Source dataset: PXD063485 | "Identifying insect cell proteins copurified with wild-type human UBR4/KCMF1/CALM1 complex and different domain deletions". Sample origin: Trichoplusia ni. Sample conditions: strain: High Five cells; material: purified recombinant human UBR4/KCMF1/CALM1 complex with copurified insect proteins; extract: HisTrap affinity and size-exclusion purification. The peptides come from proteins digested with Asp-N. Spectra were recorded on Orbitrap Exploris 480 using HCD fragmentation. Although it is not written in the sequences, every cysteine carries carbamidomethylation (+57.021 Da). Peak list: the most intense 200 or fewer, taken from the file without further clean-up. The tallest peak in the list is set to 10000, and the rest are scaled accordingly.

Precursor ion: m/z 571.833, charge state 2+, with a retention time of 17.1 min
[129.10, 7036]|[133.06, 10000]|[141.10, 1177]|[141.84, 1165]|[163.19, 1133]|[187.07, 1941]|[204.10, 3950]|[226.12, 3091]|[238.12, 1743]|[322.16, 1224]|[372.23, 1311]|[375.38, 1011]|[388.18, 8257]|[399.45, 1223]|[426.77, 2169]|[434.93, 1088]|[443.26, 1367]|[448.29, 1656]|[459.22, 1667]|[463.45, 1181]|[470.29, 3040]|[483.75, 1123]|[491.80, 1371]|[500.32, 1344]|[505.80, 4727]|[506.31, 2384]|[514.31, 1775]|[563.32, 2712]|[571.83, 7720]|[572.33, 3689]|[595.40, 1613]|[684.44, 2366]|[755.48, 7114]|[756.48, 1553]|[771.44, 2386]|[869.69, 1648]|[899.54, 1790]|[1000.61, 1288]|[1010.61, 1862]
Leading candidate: DKKKLAAPSAN
How sure: 99%
Backbone bonds with an ion: 9 of 10 | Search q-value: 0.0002 | From protein: RNA-binding protein with serine-rich domain 1-A-like isoform X1 (LOC113498912, A0A7E5W2Y7) | Position in protein: 111-121 | Protein's organism: Trichoplusia ni
Fragment matches:
133.06	y1
388.18	y4
571.83	parent^2+
755.48	b7
505.80	b10^2+
204.10	y2
572.33	parent^2+ iso1
226.12	b2-H2O
470.29	b9^2+
563.32	parent-NH3^2+
771.44	y8
506.31	b10^2+ iso1
684.44	b6
426.77	b8^2+
187.07	y2-NH3
1010.61	b10
899.54	y9
514.31	y10^2+
459.22	y5
595.40	b5-H2O
756.48	b7 iso1
500.32	b4
372.23	b3